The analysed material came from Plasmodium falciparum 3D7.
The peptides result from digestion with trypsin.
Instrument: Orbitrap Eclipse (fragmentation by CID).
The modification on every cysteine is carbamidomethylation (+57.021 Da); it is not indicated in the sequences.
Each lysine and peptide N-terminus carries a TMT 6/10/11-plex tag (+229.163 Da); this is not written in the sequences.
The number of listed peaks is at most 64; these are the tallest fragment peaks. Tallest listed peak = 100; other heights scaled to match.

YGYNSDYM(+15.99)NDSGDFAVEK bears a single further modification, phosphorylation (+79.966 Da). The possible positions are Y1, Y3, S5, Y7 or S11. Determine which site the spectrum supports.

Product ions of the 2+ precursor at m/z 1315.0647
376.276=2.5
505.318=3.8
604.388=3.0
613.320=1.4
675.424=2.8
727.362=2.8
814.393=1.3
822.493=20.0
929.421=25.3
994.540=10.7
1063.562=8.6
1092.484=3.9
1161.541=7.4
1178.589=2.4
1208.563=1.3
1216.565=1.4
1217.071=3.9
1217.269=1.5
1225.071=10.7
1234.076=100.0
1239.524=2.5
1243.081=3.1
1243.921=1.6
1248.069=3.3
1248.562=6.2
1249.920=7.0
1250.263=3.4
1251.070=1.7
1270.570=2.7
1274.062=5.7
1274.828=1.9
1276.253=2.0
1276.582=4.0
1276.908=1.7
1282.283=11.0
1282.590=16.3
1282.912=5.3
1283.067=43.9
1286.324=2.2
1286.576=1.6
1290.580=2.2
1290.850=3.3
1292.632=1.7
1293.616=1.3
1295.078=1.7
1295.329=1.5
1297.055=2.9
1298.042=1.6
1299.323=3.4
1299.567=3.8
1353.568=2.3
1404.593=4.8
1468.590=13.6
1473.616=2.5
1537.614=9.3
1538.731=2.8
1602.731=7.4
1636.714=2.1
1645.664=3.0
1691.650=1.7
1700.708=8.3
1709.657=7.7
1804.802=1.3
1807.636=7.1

The modification resides on S11; written in full, YGYNSDYM(+15.99)NDS(+79.97)GDFAVEK. Supporting ion data: b7 at 1092.484, y8 at 1161.541 and b10 at 1468.590. Fit: S11, not Y7. The signal assigned to b6 at 929.421, b10 at 1468.590 and y12 at 1700.708 is compatible with S11 and not with S5. Take b6 at 929.421, b10 at 1468.590 and y12 at 1700.708: this evidence fits S11 and not Y3.

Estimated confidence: 99%
Assigned peaks: y1 376.276, y2 505.318, y3 604.388, b3 613.320, y4 675.424, b4 727.362, b5 814.393, y5 822.493, b6 929.421, y7 994.540, y8-H3PO4 1063.562, b7 1092.484, y8 1161.541, y9-H3PO4 1178.589, b8 1239.524, precursor-CH4SO++ 1283.067, y10-H3PO4 1292.632, b9 1353.568, b10-CH4SO 1404.593, b10 1468.590, y12-H3PO4 1602.731, y12-CH4SO 1636.714, y12 1700.708, b13-H3PO4 1709.657, y14-H3PO4 1804.802, b13 1807.636